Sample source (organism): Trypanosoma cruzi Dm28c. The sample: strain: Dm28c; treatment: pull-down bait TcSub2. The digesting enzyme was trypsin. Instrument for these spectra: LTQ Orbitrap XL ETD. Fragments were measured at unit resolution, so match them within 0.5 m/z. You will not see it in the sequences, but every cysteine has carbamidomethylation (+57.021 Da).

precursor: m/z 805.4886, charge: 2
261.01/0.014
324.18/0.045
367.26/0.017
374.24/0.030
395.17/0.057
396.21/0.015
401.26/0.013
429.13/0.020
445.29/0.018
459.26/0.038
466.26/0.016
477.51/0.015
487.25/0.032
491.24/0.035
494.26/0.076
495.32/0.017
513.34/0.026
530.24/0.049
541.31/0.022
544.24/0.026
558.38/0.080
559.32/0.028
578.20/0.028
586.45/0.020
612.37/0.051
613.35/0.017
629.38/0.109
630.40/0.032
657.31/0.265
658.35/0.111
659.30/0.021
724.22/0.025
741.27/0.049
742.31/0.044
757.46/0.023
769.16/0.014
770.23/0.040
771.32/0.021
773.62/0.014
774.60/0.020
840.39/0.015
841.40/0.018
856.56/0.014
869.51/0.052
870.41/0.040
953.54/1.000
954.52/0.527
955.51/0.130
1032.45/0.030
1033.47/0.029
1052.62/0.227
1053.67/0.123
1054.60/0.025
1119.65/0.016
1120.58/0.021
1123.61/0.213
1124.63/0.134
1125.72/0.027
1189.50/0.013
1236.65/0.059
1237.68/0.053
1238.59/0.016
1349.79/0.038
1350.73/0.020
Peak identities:
m/z 401.26: y_3
m/z 658.35: y_5
m/z 757.46: y_6
m/z 953.54: y_8
m/z 1052.62: y_9
m/z 1123.61: y_10
m/z 1236.65: y_11
m/z 1349.79: y_12
m/z 374.24: b_3
m/z 487.25: b_4
m/z 558.38: b_5
m/z 657.31: b_6
m/z 513.34: y_4-NH3
m/z 459.26: a_4
m/z 629.38: a_6
m/z 559.32: b_5 isotope
m/z 659.30: y_5 isotope
m/z 954.52: y_8 isotope
m/z 1053.67: y_9 isotope
m/z 1124.63: y_10 isotope
m/z 1237.68: y_11 isotope
m/z 1350.73: y_12 isotope
Shortlist:
* YPLLAVPVVQELLR: confident, 99%
Chemical formula: C77H128N18O19
Calculated mass: 1608.9603 Da
Bonds covered: 8 of 13
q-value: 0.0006
Protein match: Aminoglycoside phosphotransferase domain-containing protein (TCDM_08893, V5BFW1)
Location: 133-146
Neutral mass: 1608.963 Da
Order not fixed by the main ion series: Y1-P2, P7-V8, Q10-E11, L12-R14